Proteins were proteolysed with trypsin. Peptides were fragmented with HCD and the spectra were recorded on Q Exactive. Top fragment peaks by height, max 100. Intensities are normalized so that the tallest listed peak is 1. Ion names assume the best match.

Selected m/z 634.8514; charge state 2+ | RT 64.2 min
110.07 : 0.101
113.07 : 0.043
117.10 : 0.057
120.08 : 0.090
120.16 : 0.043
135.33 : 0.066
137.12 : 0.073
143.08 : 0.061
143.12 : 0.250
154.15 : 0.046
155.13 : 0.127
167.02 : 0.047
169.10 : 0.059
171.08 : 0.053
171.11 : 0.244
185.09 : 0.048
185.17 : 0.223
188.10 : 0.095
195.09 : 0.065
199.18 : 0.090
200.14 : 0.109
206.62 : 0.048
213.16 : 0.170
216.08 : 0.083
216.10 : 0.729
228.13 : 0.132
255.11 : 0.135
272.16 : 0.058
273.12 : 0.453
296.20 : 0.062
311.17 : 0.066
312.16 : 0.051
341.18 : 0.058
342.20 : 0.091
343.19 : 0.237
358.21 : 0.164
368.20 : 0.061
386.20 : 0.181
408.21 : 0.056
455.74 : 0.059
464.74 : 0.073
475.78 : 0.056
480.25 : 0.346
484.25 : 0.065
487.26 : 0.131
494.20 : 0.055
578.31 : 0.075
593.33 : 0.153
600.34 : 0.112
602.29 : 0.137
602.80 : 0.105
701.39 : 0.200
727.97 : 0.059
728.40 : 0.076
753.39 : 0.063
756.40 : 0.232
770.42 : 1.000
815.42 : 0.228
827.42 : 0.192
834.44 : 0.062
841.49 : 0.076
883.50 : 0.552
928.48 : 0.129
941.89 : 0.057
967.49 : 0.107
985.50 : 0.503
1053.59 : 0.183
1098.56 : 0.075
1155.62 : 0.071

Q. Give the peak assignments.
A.
110.07 Imm-H
137.12 y1-H2O
143.12 a2
155.13 y1
171.11 b2
228.13 internal GLG
343.19 y3
455.74 y8-H2O++
464.74 y8++
480.25 y4
484.25 y9-H2O++
578.31 y11++
593.33 y5
756.40 y6
928.48 y8
967.49 y9-H2O
985.50 y9
1155.62 y11

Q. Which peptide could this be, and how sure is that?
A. LGLGTAYIHGMK[+8.0142], high

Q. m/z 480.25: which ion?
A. That's y4 at m/z 480.25, in other words the last 4 residues (HGMK), charge 1+.

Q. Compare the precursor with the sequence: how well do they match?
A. Referenced to the computed m/z of 634.8492, the error is +3.5 ppm.

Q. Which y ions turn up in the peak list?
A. y1, y3, y4, y5, y6, y8, y9 and y11.

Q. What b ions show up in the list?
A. b2.